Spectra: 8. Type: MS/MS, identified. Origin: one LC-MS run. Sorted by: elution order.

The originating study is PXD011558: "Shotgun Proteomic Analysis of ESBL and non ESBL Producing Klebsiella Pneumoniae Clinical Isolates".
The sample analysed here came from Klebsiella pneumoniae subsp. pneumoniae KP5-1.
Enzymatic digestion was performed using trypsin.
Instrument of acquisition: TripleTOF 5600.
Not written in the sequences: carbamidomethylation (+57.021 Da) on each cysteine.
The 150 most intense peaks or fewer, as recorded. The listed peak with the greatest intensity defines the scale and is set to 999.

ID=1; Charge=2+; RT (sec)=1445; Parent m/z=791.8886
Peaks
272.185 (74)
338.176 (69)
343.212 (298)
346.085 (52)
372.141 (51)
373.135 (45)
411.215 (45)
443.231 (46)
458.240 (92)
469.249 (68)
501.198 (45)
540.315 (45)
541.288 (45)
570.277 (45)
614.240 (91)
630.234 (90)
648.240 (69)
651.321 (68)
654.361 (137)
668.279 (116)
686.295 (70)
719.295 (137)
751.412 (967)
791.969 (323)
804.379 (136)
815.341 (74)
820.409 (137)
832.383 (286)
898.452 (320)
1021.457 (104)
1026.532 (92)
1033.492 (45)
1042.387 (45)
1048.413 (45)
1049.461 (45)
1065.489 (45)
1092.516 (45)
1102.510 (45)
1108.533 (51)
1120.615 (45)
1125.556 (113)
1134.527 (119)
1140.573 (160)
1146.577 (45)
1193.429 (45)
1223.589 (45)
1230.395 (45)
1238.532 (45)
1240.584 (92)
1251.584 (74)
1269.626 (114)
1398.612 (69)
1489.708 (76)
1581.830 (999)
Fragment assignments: y3 = 343.212; y4 = 458.240; y6 = 654.361; y7 = 751.412; y8 = 898.452; y9 = 1026.532; y10 = 1140.573; y11 = 1269.626; b7 = 832.383; b10 = 1125.556; b11 = 1240.584; y11-H2O = 1251.584; b6-NH3 = 668.279; b7-NH3 = 815.341; b10-NH3 = 1108.533; b11-NH3 = 1223.589; a7 = 804.379; internal EEN = 373.135; internal EENQ = 501.198
Proposed peptide: LAEENQFPPVDPAR (high, 99%)
Precursor neutral mass: 1581.763 Da

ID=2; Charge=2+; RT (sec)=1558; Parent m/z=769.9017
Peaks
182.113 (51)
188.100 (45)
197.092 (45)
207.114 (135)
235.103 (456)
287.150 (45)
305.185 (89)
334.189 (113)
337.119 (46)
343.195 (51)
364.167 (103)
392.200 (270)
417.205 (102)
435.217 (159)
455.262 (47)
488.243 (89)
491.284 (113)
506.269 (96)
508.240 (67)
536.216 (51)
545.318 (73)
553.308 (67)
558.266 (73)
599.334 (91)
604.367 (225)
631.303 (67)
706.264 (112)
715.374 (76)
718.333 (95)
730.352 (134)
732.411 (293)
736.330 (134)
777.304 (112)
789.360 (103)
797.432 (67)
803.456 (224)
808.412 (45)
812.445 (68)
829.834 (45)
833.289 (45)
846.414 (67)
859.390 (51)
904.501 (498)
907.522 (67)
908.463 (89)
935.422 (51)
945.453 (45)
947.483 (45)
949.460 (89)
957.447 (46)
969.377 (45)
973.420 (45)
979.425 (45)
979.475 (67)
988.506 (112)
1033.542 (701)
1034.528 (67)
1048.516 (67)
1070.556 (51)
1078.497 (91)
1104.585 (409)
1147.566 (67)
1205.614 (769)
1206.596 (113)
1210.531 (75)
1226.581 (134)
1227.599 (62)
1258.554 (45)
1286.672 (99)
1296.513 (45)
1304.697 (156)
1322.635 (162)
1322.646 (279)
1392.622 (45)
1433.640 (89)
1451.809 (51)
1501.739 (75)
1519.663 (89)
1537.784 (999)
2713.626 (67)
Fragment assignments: y3 = 305.185; y4 = 392.200; y5 = 491.284; y6 = 604.367; y7 = 732.411; y8 = 803.456; y9 = 904.501; y10 = 1033.542; y11 = 1104.585; y12 = 1205.614; y13 = 1304.697; b2 = 235.103; b3 = 334.189; b4 = 435.217; b5 = 506.269; b7 = 736.330; b9 = 935.422; b10 = 1048.516; b11 = 1147.566; y7-NH3 = 715.374; y13-H2O = 1286.672; b4-H2O = 417.205; b5-H2O = 488.243; b7-H2O = 718.333; b8-H2O = 789.360; a2 = 207.114
Proposed peptide: AYVTAETAQLVSGTK (high, 99%)
Precursor neutral mass: 1537.789 Da

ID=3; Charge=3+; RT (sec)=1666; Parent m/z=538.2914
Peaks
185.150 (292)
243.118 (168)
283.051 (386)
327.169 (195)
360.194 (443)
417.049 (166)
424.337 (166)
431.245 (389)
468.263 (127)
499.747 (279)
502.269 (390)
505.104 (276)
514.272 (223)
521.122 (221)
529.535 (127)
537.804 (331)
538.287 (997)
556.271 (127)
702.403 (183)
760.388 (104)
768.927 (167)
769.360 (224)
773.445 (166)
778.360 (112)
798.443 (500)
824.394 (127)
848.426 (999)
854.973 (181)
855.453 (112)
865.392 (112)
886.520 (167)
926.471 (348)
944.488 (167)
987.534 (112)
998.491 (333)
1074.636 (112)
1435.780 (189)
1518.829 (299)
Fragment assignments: y3 = 360.194; y4 = 431.245; y5 = 502.269; y9 = 944.488; b8 = 798.443; b10 = 998.491; b10^2 = 499.747; y5-NH3^2 = 243.118; y9-H2O = 926.471; y11-NH3^2 = 556.271; b5-NH3 = 468.263; prec^3 = 538.287; internal PASA = 327.169
Proposed peptide: TKPASAIEEAIAAGQR (fairly high, 90%)
Precursor neutral mass: 1611.852 Da

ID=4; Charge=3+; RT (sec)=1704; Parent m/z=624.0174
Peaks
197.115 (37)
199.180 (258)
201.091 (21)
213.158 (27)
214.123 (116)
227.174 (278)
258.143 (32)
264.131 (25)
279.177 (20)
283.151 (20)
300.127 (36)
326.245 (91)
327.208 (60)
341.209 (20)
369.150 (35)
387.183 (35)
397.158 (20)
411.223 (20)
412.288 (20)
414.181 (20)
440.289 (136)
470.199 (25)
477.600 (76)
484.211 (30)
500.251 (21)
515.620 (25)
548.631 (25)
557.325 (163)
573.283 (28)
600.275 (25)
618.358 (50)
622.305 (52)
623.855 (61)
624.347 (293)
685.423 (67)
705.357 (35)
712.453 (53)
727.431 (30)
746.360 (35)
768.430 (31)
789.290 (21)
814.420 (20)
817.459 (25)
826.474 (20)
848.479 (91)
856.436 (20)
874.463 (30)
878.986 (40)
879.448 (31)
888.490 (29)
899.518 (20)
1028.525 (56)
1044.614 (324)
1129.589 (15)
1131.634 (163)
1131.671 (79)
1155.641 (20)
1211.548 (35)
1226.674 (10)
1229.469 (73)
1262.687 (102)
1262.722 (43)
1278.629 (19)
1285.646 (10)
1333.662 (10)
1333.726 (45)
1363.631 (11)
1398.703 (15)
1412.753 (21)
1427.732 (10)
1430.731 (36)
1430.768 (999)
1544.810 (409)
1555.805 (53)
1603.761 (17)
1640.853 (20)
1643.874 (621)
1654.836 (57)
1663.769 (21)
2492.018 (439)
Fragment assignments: y5 = 557.325; y5^2 = 279.177; y6 = 685.423; y7 = 848.479; y9 = 1044.614; y10 = 1131.634; y11 = 1262.687; y12 = 1333.726; y13 = 1430.768; y14 = 1544.810; y15 = 1643.874; y15^3 = 548.631; y16^2 = 878.986; b2 = 227.174; b3 = 326.245; b4 = 440.289; b8 = 826.474; y2-H2O = 258.143; y13-H2O = 1412.753; a2 = 199.180; a4 = 412.288; prec-NH3^3 = 618.358; internal LV = 213.158; internal PAIE = 411.223; internal NPAM = 414.181
Proposed peptide: LLVNPAMSPVYKPAIEK (high, 99%)
Precursor neutral mass: 1869.030 Da

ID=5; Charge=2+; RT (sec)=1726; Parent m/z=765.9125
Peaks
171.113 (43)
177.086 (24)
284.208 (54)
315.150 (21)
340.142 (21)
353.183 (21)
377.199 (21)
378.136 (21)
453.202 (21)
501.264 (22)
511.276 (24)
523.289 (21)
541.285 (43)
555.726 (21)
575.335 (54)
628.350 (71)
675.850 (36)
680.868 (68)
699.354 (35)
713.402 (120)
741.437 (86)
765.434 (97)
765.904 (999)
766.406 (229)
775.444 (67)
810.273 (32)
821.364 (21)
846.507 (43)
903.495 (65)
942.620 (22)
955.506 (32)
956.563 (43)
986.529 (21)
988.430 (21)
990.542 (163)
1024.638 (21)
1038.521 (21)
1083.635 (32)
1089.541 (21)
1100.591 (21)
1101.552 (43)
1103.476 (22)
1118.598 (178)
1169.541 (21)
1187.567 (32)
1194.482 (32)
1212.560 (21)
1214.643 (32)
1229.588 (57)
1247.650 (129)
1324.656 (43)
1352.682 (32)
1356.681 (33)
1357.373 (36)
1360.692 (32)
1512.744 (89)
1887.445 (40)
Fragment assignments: y5 = 575.335; y7 = 775.444; y8 = 846.507; y9 = 903.495; y10 = 990.542; y11 = 1118.598; y12 = 1247.650; y13 = 1360.692; y13^2 = 680.868; b2 = 171.113; b3 = 284.208; b5 = 541.285; b6 = 628.350; y11-H2O = 1100.591; y11-NH3 = 1101.552; y12-H2O = 1229.588; b5-H2O = 523.289
Proposed peptide: AVLEQSGASLDTVLK (high, 99%)
Precursor neutral mass: 1529.810 Da

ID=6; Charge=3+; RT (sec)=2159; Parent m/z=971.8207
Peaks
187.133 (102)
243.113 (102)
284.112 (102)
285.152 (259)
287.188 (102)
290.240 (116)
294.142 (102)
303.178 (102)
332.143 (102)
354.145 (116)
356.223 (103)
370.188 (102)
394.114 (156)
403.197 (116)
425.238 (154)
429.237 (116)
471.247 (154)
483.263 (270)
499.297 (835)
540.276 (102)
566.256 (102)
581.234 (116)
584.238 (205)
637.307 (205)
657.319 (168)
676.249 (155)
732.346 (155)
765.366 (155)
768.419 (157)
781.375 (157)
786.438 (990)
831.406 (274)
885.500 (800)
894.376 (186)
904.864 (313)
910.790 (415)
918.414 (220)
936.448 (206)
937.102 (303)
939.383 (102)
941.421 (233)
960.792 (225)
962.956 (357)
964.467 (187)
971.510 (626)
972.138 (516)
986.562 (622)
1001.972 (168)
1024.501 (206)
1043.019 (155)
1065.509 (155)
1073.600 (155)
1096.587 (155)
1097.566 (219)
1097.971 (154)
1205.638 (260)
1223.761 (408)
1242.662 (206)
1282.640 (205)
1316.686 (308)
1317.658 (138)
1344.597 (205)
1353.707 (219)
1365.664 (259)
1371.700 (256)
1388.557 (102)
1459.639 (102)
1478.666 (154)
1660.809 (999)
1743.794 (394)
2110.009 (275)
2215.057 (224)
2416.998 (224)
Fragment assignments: y2 = 303.178; y4 = 499.297; y7 = 786.438; y8 = 885.500; y9 = 986.562; y11 = 1242.662; y12 = 1371.700; y21^2 = 1316.686; b15^2 = 964.467; b18 = 2215.057; y7-H2O = 768.419; y10-H2O = 1096.587; y10-NH3 = 1097.566; y12-H2O = 1353.707; b17-H2O = 2110.009
Proposed peptide: LAPWNWFKNEQQEQQTVSSLPVQR (fairly high, 90%)
Precursor neutral mass: 2912.440 Da

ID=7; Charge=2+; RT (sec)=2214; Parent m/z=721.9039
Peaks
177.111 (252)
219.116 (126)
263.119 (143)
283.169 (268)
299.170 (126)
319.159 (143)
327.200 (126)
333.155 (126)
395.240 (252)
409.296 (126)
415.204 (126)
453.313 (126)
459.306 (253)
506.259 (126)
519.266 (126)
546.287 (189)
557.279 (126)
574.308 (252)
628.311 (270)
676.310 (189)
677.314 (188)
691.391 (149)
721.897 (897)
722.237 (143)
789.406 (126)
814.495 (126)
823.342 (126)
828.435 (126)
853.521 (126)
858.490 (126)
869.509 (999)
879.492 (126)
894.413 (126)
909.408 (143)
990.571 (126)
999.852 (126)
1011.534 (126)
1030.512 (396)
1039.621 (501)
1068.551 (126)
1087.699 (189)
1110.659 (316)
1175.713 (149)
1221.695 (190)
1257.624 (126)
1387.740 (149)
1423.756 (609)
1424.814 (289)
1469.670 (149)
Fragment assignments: y3 = 319.159; y8 = 869.509; y10 = 1039.621; y11 = 1110.659; b3 = 333.155; b6 = 574.308; b10 = 1011.534; y4-NH3 = 415.204; b6-NH3 = 557.279; prec^2 = 721.897
Proposed peptide: GQFAGIPLNILGDK (fairly high, 90%)
Precursor neutral mass: 1441.793 Da

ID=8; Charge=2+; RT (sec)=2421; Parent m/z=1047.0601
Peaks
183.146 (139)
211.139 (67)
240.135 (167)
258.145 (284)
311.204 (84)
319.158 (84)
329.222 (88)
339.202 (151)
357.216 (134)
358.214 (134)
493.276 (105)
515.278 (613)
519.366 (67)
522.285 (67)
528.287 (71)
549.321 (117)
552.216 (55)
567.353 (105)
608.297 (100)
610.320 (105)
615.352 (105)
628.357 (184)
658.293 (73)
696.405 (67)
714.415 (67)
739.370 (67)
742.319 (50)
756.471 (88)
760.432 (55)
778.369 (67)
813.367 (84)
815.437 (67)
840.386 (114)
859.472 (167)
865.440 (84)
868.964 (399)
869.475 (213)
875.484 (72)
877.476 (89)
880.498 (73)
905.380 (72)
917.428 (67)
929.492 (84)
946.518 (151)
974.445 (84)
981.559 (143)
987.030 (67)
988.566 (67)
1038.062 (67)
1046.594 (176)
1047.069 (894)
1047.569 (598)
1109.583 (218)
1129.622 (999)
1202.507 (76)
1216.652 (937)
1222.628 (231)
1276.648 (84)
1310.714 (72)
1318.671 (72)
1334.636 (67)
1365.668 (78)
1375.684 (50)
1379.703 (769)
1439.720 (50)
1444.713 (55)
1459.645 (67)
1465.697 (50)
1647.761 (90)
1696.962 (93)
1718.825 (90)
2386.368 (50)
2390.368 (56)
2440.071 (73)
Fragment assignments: y3 = 319.158; y5 = 515.278; y6 = 628.357; y10 = 1129.622; y11 = 1216.652; y12 = 1379.703; y15^2 = 868.964; b3 = 258.145; b4 = 357.216; b6 = 567.353; b7 = 714.415; b8 = 877.476; b3-H2O = 240.135; b4-H2O = 339.202; b7-H2O = 696.405; b8-H2O = 859.472; b9-H2O = 946.518; a4 = 329.222; prec-H2O^2 = 1038.062; prec^2 = 1047.069; internal PI-CO = 183.146; internal PI = 211.139; internal PIF = 358.214; internal PIFYS = 608.297; internal PYLQL = 615.352; y15^2 13C = 869.475; prec^2 13C = 1047.569
Proposed peptide: LGSVPIFYSPYLQLPVGDK (high, 99%)
Precursor neutral mass: 2092.106 Da